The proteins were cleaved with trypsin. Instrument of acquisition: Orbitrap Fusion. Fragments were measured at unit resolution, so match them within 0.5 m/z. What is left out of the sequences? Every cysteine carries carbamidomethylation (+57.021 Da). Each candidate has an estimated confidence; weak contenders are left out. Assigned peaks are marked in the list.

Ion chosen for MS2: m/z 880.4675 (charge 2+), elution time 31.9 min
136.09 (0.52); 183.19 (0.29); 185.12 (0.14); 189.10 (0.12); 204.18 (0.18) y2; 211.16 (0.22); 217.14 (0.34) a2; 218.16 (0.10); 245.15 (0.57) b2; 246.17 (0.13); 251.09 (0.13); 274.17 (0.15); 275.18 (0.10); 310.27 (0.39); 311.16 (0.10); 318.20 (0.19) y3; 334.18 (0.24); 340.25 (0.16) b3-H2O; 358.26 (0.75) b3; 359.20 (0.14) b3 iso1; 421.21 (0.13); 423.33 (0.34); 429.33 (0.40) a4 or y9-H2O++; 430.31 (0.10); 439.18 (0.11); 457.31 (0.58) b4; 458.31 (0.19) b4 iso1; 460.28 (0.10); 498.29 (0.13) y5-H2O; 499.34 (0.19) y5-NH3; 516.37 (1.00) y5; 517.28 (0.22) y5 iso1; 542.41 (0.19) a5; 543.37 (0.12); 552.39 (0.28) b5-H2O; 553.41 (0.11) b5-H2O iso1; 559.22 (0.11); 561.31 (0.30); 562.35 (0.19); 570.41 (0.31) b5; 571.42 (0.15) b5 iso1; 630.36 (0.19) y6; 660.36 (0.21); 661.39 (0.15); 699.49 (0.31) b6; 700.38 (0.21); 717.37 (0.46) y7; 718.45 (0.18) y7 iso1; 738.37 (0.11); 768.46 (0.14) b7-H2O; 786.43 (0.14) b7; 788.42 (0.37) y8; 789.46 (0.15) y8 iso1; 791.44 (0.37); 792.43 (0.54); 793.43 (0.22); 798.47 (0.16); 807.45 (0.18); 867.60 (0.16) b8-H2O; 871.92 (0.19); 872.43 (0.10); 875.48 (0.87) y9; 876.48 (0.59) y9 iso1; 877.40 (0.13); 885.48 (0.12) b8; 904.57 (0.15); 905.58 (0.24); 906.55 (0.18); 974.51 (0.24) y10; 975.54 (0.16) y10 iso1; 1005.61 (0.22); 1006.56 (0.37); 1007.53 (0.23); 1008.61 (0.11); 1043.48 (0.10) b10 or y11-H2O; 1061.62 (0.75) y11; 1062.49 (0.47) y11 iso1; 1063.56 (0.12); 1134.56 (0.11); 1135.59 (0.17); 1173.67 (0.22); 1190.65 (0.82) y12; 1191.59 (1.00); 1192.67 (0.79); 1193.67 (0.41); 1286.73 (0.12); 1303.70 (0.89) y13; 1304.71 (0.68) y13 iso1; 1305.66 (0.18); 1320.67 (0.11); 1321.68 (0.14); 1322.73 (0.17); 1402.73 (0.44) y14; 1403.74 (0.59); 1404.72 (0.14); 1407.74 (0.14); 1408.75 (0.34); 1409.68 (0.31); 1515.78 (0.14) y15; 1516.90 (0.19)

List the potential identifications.
#1 FPIVLESVSASNPTNGK | very strong, 99%

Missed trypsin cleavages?
No missed cleavages.